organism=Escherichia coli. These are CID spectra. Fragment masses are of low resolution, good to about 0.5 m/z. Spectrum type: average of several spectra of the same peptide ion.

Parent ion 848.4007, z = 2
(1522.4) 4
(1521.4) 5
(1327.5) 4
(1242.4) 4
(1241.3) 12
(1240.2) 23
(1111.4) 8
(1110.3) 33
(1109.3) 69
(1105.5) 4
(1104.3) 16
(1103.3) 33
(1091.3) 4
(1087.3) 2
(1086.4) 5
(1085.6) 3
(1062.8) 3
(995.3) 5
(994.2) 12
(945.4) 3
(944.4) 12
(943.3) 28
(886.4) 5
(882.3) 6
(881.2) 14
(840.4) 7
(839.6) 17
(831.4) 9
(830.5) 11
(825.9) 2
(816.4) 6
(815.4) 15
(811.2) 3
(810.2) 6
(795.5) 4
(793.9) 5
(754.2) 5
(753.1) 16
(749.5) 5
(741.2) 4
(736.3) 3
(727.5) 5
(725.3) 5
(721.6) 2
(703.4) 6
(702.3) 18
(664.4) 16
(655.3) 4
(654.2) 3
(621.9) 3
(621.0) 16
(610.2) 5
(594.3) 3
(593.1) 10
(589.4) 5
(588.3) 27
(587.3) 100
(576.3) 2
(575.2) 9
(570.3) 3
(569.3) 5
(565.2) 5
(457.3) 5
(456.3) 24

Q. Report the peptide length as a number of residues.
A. Length: 16 residues.

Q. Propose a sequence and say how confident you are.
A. Q(pyro)SGISHC(cam)GALDMPALR - very strong

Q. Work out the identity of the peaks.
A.
| m/z | ion |
|---|---|
| 587.3 | y5 |
| 1109.3 | b11 |
| 1110.3 | b11+i |
| 1103.3 | y10 |
| 943.3 | y9 |
| 588.3 | y5+i |
| 456.3 | y4 or b5 |
| 1240.2 | b12 or y11 |
| 702.3 | y6 |
| 753.1 | b7 |
| 1104.3 | y10+i |
| 621.0 | y11²⁺ or b12²⁺ |
| 664.4 | y12²⁺ |
| 815.4 | y7 |
| 881.2 | b9 |
| 944.4 | y9+i |
| 994.2 | b10 |
| 593.1 | b6 |
| 575.2 | b6-H2O |
| 816.4 | y7+i |
| 882.3 | b9+i |
| 810.2 | b8 |
| 703.4 | y6+i |
| 1086.4 | y10-NH3 |
| 569.3 | y5-H2O |
| 754.2 | b7+i |
| 995.3 | b10+i |
| 886.4 | y8 |
| 1521.4 | b15 |
| 565.2 | a6 |
| 1327.5 | y12 |
| 1091.3 | b11-H2O |
| 1522.4 | b15+i |
| 736.3 | b7-NH3 |
| 811.2 | b8+i |
| 576.3 | b6-H2O+i |
| 1087.3 | y10-NH3+i |

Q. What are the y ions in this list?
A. y5, y6, y7, y8, y9, y10 and y12.

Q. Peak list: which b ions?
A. b6, b7, b8, b9, b10, b11 and b15.

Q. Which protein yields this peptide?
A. 5-oxoprolinase subunit C (pxpC, P75745), residues 23 to 38.

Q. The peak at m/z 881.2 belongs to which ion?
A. At m/z 881.2 the ion is b9, which denotes the first 9 residues (QSGISHCGA), charge 1+.